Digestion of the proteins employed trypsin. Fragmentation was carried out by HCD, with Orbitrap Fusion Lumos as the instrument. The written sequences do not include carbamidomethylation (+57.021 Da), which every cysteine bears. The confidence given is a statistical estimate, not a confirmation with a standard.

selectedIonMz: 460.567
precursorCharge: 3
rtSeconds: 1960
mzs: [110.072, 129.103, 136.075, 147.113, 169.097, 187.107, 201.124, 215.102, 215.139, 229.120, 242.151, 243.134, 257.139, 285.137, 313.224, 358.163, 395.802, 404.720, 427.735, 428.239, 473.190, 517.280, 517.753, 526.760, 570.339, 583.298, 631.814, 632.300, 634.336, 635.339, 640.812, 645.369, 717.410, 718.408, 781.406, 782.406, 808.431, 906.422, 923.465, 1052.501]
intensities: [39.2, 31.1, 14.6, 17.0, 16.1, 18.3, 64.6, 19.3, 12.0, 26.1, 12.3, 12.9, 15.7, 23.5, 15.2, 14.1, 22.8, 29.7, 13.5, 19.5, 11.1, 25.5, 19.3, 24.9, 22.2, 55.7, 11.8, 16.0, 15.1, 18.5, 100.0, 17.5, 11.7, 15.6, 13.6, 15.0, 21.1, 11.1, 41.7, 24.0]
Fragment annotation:
147.113 y_1 +K
517.280 y_4 +NQQ
645.369 y_5 +K
808.431 y_6 +Y
404.720 y_6^2
923.465 y_7 +D
1052.501 y_8 +E
526.760 y_8^2
583.298 y_9^2 +L
640.812 y_10^2 +D
215.102 b_2 +VD
129.103 y_1-18
906.422 y_7-17
517.753 y_8-18^2
631.814 y_10-18^2
632.300 y_10-17^2
187.107 a_2
201.124 internal-DL-28
215.139 internal-LE-28
229.120 internal-DL
243.134 internal-LE
358.163 internal-DLE
473.190 internal-DLED
136.075 imm Y
Peptide: VDLEDYKNQQK (near certain)
Modified residues: none | Calculated monoisotopic mass: 1378.6729 Da | Bonds covered: 8 of 10 | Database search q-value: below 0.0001 | Order taken from the database: N8-Q10